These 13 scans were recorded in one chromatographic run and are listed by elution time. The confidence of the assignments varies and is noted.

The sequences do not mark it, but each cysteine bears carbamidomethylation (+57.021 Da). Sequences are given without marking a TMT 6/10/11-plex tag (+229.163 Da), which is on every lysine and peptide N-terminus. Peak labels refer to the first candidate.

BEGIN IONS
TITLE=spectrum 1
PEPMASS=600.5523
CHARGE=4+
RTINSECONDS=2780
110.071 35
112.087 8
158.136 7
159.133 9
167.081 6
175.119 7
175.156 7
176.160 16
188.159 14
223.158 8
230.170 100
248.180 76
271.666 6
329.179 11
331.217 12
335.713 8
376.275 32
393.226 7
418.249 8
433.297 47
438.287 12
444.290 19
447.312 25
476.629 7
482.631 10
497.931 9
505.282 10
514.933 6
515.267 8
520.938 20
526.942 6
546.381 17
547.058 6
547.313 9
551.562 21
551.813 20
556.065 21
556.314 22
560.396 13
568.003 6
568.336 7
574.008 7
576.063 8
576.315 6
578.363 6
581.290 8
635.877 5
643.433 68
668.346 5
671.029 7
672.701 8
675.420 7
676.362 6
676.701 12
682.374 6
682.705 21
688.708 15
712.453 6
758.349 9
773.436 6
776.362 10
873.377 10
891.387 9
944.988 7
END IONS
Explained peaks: 112.087 (immonium R-NH3), 230.170 (cleaved tag), 331.217 (b1), 376.275 (y1), 418.249 (b2), 433.297 (y2), 505.282 (b3), 546.381 (y3), 643.433 (y4), 668.346 (b9-H3PO4^2), 712.453 (y5-H3PO4), 776.362 (b6-H3PO4), 891.387 (b7-H3PO4)
Peptide candidates:
#1 TSSS(+79.97)SDDSKRS(+79.97)PLGK, 45%
#2 TSSSS(+79.97)DDSKRS(+79.97)PLGK, 40%
#3 TSSSSDDS(+79.97)KRS(+79.97)PLGK, 10%
The peaks do not settle the modification site.
Protein's organism: Homo sapiens

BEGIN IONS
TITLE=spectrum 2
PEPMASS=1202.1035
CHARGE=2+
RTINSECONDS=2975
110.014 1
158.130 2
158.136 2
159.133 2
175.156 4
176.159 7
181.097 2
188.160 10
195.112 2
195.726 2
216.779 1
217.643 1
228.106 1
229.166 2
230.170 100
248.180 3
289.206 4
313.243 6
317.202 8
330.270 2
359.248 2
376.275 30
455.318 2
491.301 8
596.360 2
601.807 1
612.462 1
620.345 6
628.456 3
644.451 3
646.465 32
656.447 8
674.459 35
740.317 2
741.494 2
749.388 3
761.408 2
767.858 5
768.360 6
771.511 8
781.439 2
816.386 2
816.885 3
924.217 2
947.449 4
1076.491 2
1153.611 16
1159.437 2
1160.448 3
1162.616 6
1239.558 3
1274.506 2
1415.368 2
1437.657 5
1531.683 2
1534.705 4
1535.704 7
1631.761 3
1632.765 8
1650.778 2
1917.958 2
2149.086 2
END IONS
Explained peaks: 195.112 (internal-PP), 230.170 (cleaved tag), 289.206 (a1), 317.202 (b1), 359.248 (y1-NH3), 376.275 (y1), 455.318 (internal-KP), 491.301 (y2), 620.345 (y3), 646.465 (a2), 656.447 (b2-H2O), 674.459 (b2), 749.388 (y4), 767.858 (y11-H3PO4^2), 768.360 (y11-H3PO4^2+i), 771.511 (b3), 816.386 (y12-H3PO4^2), 816.885 (y12-H3PO4^2+i), 947.449 (y6-H3PO4), 1076.491 (y7-H3PO4), 1239.558 (y8-H3PO4), 1437.657 (y10-H3PO4), 1534.705 (y11-H3PO4), 1535.704 (y11-H3PO4+i), 1631.761 (y12-H3PO4)
Peptide candidates:
#1 SKPPPTYES(+79.97)EEEDK, 99%
Cleavages seen: 7 of 13 | Protein's organism: Homo sapiens

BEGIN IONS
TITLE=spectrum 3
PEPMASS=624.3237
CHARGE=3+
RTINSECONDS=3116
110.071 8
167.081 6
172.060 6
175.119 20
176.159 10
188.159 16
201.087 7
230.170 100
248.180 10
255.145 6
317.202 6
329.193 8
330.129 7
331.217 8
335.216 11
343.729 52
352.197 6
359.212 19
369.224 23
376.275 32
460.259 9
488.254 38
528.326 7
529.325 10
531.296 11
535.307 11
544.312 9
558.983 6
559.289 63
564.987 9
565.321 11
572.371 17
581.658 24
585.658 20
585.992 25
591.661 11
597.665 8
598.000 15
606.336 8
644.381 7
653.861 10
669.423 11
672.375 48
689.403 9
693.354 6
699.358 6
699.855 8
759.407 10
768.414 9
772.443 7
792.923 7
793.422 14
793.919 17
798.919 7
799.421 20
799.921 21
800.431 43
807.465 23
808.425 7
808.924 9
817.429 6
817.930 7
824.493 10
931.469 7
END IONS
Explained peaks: 230.170 (cleaved tag), 331.217 (a1), 335.216 (y4-NH3^2), 343.729 (y4^2), 359.212 (b1), 376.275 (y1), 460.259 (a2), 488.254 (b2), 531.296 (a3), 559.289 (b3), 572.371 (y3-NH3), 591.661 (precursor-H3PO4^3), 644.381 (a4), 669.423 (y4-NH3), 672.375 (b4), 699.358 (b11-H3PO4^2), 699.855 (b11-H3PO4^2+i), 772.443 (a5), 800.431 (b5), 931.469 (b6)
Peptide candidates:
#1 EEALQMSS(+79.97)PGRK, 75%
#2 EEALQMS(+79.97)SPGRK, 20%
The peaks do not settle the modification site.
Protein's organism: Homo sapiens

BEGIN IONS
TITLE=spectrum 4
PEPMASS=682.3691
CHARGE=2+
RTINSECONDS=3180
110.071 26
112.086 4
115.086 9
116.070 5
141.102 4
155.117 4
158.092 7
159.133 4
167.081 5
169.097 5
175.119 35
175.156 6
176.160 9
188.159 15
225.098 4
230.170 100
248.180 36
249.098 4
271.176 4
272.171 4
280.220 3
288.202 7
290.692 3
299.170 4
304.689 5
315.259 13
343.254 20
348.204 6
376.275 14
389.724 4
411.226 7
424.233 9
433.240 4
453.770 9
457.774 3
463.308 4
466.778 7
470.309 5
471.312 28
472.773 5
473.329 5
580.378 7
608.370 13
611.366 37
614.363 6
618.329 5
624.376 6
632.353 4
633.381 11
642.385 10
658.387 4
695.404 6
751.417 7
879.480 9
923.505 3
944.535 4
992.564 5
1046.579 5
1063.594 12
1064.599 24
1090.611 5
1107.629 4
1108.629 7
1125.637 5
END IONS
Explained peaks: 110.071 (immonium H), 112.086 (immonium R-NH3), 158.092 (y1-NH3), 175.119 (y1), 230.170 (cleaved tag), 271.176 (y2-NH3), 288.202 (y2), 315.259 (a1), 343.254 (b1), 348.204 (b4^2), 389.724 (b5-H2O^2), 433.240 (b6-H3PO4^2), 470.309 (y4-H3PO4), 471.312 (b2), 580.378 (a3), 608.370 (b3), 633.381 (precursor-H3PO4^2), 658.387 (y6-H3PO4), 695.404 (b4), 923.505 (y8-H3PO4)
Peptide candidates:
#1 LQHSTS(+79.97)ILR, 80%
#2 LQHST(+79.97)SILR, 20%
The peaks do not settle the modification site.
Protein's organism: Homo sapiens

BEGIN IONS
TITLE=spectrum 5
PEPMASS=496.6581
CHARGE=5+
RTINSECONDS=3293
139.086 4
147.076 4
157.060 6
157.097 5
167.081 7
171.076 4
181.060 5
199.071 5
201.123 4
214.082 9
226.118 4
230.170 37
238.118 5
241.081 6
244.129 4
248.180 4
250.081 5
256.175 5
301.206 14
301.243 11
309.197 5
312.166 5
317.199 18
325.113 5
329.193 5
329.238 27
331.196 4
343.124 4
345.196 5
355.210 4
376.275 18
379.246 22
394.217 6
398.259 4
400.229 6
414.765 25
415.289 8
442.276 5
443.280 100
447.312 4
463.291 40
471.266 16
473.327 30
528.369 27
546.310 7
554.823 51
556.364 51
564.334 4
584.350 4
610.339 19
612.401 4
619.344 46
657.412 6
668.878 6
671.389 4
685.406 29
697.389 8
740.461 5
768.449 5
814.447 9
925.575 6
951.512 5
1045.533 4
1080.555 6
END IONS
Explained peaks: 157.097 (internal-GV), 226.118 (internal-PAG), 230.170 (cleaved tag), 244.129 (internal-SGV), 301.243 (a1), 309.197 (y7^3), 329.238 (b1), 376.275 (y1), 379.246 (y5^2), 414.765 (y6^2), 415.289 (a2), 443.280 (b2), 463.291 (y7^2), 473.327 (y2), 528.369 (a3), 554.823 (y9-H3PO4^2), 556.364 (b3), 612.401 (y3-NH3), 619.344 (y10-H3PO4^2), 657.412 (a4), 668.878 (y11-H3PO4^2), 685.406 (b4), 697.389 (y12-H3PO4^2), 740.461 (y5-NH3), 814.447 (b5), 925.575 (y7), 1045.533 (b8)
Peptide candidates:
#1 VNLEESSGVENS(+79.97)PAGARPK, 99%
Cleavages seen: 11 of 18 | Protein's organism: Homo sapiens

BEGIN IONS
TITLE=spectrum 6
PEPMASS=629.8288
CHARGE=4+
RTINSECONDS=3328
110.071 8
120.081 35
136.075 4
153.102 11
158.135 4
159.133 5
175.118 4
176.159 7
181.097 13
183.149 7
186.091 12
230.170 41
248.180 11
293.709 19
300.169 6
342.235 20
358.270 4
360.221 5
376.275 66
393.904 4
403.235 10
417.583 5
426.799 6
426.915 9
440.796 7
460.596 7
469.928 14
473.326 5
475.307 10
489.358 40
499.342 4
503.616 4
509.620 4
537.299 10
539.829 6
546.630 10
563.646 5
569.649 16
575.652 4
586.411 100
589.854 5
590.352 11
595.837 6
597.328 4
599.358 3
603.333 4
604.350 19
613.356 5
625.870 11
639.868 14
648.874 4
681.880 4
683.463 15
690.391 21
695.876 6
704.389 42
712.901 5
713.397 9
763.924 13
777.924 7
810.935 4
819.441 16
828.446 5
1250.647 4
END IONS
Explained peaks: 110.071 (immonium H), 120.081 (immonium F), 230.170 (cleaved tag), 293.709 (y3^2), 342.235 (y4^2), 376.275 (y1), 440.796 (b3^2), 475.307 (b4-H3PO4^2), 489.358 (y2), 539.829 (b5-H3PO4^2), 586.411 (y3), 604.350 (b6-H3PO4^2), 639.868 (b7-H3PO4^2), 683.463 (y4), 704.389 (b8-H3PO4^2), 777.924 (b9-H3PO4^2)
Peptide candidates:
#1 RKHS(+79.97)EEAEFT(+79.97)PPLK, 99%
Cleavages seen: 5 of 13 | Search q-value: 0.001 | Protein's organism: Homo sapiens

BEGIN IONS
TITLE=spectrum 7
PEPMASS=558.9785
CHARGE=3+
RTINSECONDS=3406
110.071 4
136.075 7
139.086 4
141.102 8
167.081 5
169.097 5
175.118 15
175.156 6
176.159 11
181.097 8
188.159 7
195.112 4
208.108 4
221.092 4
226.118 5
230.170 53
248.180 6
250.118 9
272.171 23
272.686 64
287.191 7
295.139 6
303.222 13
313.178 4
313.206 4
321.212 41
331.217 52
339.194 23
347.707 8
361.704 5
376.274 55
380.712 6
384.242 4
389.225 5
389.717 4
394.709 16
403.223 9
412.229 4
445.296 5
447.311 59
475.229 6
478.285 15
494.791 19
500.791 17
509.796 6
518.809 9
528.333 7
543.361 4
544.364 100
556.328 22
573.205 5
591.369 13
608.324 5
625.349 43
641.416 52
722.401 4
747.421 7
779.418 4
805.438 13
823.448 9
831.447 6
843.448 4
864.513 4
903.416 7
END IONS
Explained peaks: 141.102 (internal-PA-CO), 169.097 (internal-PA), 195.112 (internal-PP), 226.118 (internal-PQ), 230.170 (cleaved tag), 272.686 (y3^2), 303.222 (a1), 321.212 (y4^2), 331.217 (b1), 376.274 (y1), 447.311 (y2), 528.333 (a3), 544.364 (y3), 556.328 (b3), 625.349 (b4-H3PO4), 641.416 (y4), 722.401 (b5-H3PO4), 823.448 (b6-H3PO4), 903.416 (b6-H2O)
Peptide candidates:
#1 TPQS(+79.97)PTLPPAK, 99%
Cleavages seen: 6 of 10 | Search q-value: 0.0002 | Protein's organism: Homo sapiens

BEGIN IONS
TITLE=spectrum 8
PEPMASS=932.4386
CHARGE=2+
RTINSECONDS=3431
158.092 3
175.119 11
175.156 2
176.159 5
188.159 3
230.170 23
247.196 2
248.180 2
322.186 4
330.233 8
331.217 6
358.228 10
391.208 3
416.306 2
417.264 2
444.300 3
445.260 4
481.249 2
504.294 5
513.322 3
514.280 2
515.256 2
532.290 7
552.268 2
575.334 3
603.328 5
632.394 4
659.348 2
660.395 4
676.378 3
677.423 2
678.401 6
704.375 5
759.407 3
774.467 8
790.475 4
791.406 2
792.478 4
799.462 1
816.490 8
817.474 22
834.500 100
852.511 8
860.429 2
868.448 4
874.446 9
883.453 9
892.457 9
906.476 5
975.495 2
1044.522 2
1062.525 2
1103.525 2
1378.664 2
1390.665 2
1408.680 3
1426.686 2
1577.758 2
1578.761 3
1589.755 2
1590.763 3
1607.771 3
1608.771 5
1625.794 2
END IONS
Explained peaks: 158.092 (y1-NH3), 175.119 (y1), 230.170 (cleaved tag), 330.233 (a1), 358.228 (b1), 417.264 (a2), 445.260 (b2), 504.294 (a3), 514.280 (b3-H2O), 515.256 (y6-NH3), 532.290 (b3), 575.334 (a4), 603.328 (b4), 676.378 (a5), 704.375 (b5), 759.407 (y9), 791.406 (b6), 860.429 (b7-H3PO4), 883.453 (precursor-H3PO4^2), 906.476 (y10), 975.495 (y11-H3PO4), 1062.525 (y12-H3PO4), 1408.680 (y16-H3PO4)
Peptide candidates:
#1 QSSATSS(+79.97)FGGLGGGSVR, 90%
Cleavages seen: 9 of 16 | Protein's organism: Homo sapiens

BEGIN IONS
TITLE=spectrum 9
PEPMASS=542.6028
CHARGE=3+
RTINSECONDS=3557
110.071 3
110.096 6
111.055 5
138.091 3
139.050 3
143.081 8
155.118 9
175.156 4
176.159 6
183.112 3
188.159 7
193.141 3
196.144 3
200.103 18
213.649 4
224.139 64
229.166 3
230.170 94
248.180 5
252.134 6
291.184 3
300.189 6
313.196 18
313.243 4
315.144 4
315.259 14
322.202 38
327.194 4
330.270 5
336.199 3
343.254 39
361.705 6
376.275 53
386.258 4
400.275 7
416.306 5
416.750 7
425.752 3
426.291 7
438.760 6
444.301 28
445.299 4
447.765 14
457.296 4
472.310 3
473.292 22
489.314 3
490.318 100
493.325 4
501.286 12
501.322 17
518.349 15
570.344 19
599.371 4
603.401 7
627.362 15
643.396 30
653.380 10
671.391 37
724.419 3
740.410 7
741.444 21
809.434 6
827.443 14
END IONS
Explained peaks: 230.170 (cleaved tag), 315.259 (a1), 343.254 (b1), 376.275 (y1), 416.306 (a2), 426.291 (b2-H2O), 444.301 (b2), 472.310 (y2-H2O), 473.292 (y2-NH3), 490.318 (y2), 501.322 (b3), 570.344 (b4-H3PO4), 603.401 (y3), 671.391 (b5-H3PO4)
Peptide candidates:
#1 LTGS(+79.97)TSS(+79.97)LNK, 50%
#2 LTGS(+79.97)TS(+79.97)SLNK, 20%
#3 LTGST(+79.97)SS(+79.97)LNK, 15%
#4 LTGST(+79.97)S(+79.97)SLNK, 5%
The peaks do not settle the modification site.
Protein's organism: Homo sapiens

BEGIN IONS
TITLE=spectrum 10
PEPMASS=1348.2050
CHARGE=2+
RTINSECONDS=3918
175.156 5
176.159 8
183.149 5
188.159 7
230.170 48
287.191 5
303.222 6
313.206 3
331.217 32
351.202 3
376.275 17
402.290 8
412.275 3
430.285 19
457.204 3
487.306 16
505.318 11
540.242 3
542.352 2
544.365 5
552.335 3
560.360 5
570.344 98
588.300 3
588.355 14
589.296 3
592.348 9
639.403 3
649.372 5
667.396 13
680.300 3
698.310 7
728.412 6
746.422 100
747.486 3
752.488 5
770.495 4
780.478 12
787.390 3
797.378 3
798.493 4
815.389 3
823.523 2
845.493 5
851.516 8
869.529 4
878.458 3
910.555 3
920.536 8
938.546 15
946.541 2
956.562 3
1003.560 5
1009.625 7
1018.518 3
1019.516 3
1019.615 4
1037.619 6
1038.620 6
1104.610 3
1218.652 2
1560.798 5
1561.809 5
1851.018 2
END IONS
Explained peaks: 230.170 (cleaved tag), 303.222 (a1), 331.217 (b1), 376.275 (y1), 402.290 (a2), 412.275 (b2-H2O), 430.285 (b2), 457.204 (internal-PGSTN), 487.306 (b3), 505.318 (y2), 560.360 (a4), 570.344 (b4-H2O), 588.355 (b4), 592.348 (y3), 649.372 (y4), 667.396 (b5-H2O), 728.412 (y5-H2O), 746.422 (y5), 770.495 (a6), 780.478 (b6-H2O), 798.493 (b6), 845.493 (y6), 851.516 (b7-H2O), 869.529 (b7), 938.546 (b8-H3PO4), 946.541 (y7), 1003.560 (y8), 1018.518 (b8-H2O), 1019.516 (b8-H2O+i), 1037.619 (b9-H3PO4), 1038.620 (b9-H3PO4+i), 1104.610 (y9), 1218.652 (y10), 1560.798 (y14), 1561.809 (y14+i)
Peptide candidates:
#1 TVGTPIAS(+79.97)VPGSTNTGTVPGSEK, 90%
#2 TVGT(+79.97)PIASVPGSTNTGTVPGSEK, 5%
The peaks do not settle the modification site.
Cleavages seen: 17 of 22 | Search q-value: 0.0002 | Protein's organism: Homo sapiens

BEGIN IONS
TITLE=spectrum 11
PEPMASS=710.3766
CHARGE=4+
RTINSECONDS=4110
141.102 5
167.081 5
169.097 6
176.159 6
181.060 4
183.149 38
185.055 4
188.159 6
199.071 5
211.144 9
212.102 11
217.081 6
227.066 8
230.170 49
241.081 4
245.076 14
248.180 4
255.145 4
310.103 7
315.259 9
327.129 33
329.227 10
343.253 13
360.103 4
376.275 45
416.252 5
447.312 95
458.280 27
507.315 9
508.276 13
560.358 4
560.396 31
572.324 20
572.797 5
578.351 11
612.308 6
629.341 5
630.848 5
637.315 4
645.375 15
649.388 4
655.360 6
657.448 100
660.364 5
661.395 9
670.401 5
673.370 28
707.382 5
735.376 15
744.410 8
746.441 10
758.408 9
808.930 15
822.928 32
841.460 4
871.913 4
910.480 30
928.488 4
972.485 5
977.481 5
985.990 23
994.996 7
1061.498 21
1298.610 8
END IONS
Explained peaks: 141.102 (internal-PA-CO), 169.097 (internal-PA), 183.149 (internal-IP-CO), 211.144 (internal-IP), 212.102 (internal-PN), 230.170 (cleaved tag), 315.259 (a1), 327.129 (internal-PND), 329.227 (y4^2), 343.253 (b1), 376.275 (y1), 447.312 (y2), 458.280 (b2), 560.396 (y3), 572.324 (b3), 630.848 (b10-H3PO4^2), 645.375 (a4), 655.360 (b4-H2O), 657.448 (y4), 673.370 (b4), 758.408 (b13-H3PO4^2), 822.928 (b14-H3PO4^2), 841.460 (b6), 871.913 (b14^2), 910.480 (b7-H3PO4), 985.990 (b17-H3PO4^2)
Peptide candidates:
#1 LDNTPAS(+79.97)PPRSPAEPNDIPIAK, 60%
#2 LDNTPASPPRS(+79.97)PAEPNDIPIAK, 40%
The peaks do not settle the modification site.
Protein's organism: Homo sapiens

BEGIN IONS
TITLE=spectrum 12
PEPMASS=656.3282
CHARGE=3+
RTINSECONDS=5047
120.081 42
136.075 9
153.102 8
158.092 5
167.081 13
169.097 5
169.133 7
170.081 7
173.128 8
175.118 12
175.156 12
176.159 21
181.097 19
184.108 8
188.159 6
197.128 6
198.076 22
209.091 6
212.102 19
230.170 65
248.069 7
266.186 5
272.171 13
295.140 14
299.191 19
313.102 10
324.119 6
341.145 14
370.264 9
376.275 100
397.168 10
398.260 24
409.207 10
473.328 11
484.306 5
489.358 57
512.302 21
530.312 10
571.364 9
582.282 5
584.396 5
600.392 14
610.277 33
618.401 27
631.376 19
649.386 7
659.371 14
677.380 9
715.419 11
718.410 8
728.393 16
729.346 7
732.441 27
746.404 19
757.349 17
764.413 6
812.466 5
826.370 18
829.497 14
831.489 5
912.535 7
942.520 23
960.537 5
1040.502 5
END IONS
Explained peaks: 120.081 (immonium F), 184.108 (internal-PN-CO), 212.102 (internal-PN), 230.170 (cleaved tag), 341.145 (internal-PNE), 376.275 (y1), 397.168 (b1), 398.260 (b2-H3PO4), 489.358 (y2), 512.302 (b3-H3PO4), 582.282 (a3), 600.392 (y3-H2O), 610.277 (b3), 618.401 (y3), 659.371 (b4-H3PO4), 715.419 (y4-NH3), 729.346 (a4), 732.441 (y4), 746.404 (b5-H3PO4), 757.349 (b4), 812.466 (y5-NH3), 826.370 (b5-H2O), 829.497 (y5), 912.535 (y6-H3PO4), 1040.502 (b7-H3PO4)
Peptide candidates:
#1 S(+79.97)VNFSLT(+79.97)PNEIK, 95%
Cleavages seen: 8 of 11 | Protein's organism: Homo sapiens

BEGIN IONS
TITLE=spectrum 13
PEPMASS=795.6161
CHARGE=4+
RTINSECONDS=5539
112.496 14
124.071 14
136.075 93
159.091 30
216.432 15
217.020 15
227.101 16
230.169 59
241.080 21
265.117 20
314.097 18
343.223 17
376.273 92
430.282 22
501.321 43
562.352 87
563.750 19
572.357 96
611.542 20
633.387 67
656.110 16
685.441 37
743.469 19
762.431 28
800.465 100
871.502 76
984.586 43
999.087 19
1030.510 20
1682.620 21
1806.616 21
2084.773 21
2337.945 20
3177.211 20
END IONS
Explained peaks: 136.075 (immonium Y), 159.091 (immonium W), 230.169 (cleaved tag), 376.273 (y1), 430.282 (b2), 501.321 (b3), 562.352 (y2), 572.357 (b4), 633.387 (y3), 685.441 (b5), 762.431 (y4), 800.465 (b6), 871.502 (b7), 984.586 (b8)
Peptide candidates:
#1 SLAALDALNT(+79.97)DDENDEEEYEAWK, 65%
#2 SLAALDALNTDDENDEEEY(+79.97)EAWK, 30%
The peaks do not settle the modification site.
Protein's organism: Homo sapiens

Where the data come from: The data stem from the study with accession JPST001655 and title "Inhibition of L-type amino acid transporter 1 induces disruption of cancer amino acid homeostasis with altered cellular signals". The biological source of the sample is Homo sapiens. Phosphoproteomics of three human biliary tract cancer cell lines treated briefly with the LAT1 inhibitor JPH203 versus untreated controls. Cells were treated for 15 or 30 minutes to find immediate phosphorylation signaling changes. Digestion protease: trypsin. Mass spectrometer used: Q Exactive.